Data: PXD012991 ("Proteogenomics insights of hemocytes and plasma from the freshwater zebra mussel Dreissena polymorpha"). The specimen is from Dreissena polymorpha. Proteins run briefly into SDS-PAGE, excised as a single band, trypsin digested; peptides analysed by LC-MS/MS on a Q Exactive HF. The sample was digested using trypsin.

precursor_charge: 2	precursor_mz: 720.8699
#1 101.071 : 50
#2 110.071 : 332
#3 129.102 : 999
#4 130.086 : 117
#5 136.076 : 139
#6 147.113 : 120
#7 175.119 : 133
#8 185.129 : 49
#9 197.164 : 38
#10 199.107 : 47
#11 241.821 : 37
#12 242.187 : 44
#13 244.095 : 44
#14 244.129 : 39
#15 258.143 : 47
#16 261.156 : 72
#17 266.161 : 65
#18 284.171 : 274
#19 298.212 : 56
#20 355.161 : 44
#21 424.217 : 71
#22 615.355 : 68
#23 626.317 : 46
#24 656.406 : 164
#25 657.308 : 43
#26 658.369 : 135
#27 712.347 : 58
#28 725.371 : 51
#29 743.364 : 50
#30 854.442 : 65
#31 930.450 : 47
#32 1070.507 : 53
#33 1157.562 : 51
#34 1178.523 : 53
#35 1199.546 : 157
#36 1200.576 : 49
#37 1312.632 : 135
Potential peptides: {"KLETDLDDVQHK": "very high, 99%"}
Explained intensity: 65%
Cleavages seen: 8 of 11
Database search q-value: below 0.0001
Protein match: SLIT-ROBO Rho GTPase activating protein (DPMN_005057, A0A9D4MSH6)
Measured neutral mass: 1439.725 Da
Order not shown by the fragments: T4-D5, L6-D7, V9-Q10
Assignments: [(129.102, "y1-H2O"), (110.071, "immonium H"), (284.171, "y2"), (1199.546, "y10"), (1312.632, "y11"), (147.113, "y1"), (130.086, "y1-NH3"), (266.161, "y2-H2O"), (854.442, "y7"), (712.347, "p-NH3++"), (1070.507, "y9"), (1157.562, "b10"), (101.071, "immonium Q"), (930.450, "b8"), (626.317, "y5"), (242.187, "b2")]